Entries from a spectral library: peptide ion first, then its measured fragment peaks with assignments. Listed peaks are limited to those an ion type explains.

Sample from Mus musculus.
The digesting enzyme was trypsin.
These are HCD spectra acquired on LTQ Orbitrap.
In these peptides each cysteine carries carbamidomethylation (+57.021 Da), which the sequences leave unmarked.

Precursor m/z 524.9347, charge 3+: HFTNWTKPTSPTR
110.071 40% [imm. H]; 112.087 2% [imm. R-17]; 120.081 16% [imm. F]; 159.092 32% [imm. W]; 175.119 21% [y1]; 257.140 14% [a2]; 276.166 2% [y2]; 285.134 29% [b2]; 329.678 10% [y6^2+]; 356.192 3% [y3-17]
373.219 8% [y3]; 386.181 2% [b3]; 443.224 2% [y4-17]; 460.253 10% [y4]; 482.214 2% [b4-18]; 500.222 10% [b4]; 561.298 18% [y5]; 640.341 7% [y6-18]; 641.331 5% [y6-17]; 644.836 2% [y11^2+]
658.353 100% [y6]; 686.303 7% [b5]; 769.342 3% [b6-18]; 786.445 8% [y7]; 887.498 6% [y8]
Confidence: very high

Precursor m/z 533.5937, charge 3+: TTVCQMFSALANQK
120.081 100% [imm. F]; 129.102 22% [y1-18]; 130.086 7% [y1-17]; 147.113 5% [y1]; 185.092 6% [b2-18]; 258.145 19% [y2-17]; 284.159 6% [b3-18]; 372.186 7% [y3-17]; 389.214 20% [y3]; 460.252 50% [y4]
573.335 25% [y5]; 590.259 11% [b5]; 644.373 9% [y6]; 731.403 48% [y7]; 878.470 10% [y8]
Confidence: very high

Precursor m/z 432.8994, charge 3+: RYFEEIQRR
112.087 26% [imm. R-17]; 120.081 56% [imm. F]; 136.076 43% [imm. Y]; 157.108 13% [y1-18]; 158.093 15% [y1-17]; 175.119 100% [y1]; 286.685 37% [y4^2+]; 292.176 8% [a2]; 303.145 25% [b2-17]; 314.193 12% [y2-17]
320.172 35% [b2]; 351.206 28% [y5^2+]; 427.222 41% [parent-17^3+]; 439.246 15% [a3]; 442.252 40% [y3-17]; 450.213 7% [b3-17]; 459.278 8% [y3]; 467.239 36% [b3]; 489.261 11% [y7^2+]; 489.762 12% [y7^2+ 13C]
555.336 16% [y4-17]; 568.288 18% [a4]; 570.793 53% [y8^2+]; 596.282 43% [b4]; 684.376 14% [y5-17]; 697.329 23% [a5]; 708.294 12% [b5-17]; 725.325 44% [b5]
Confidence: very high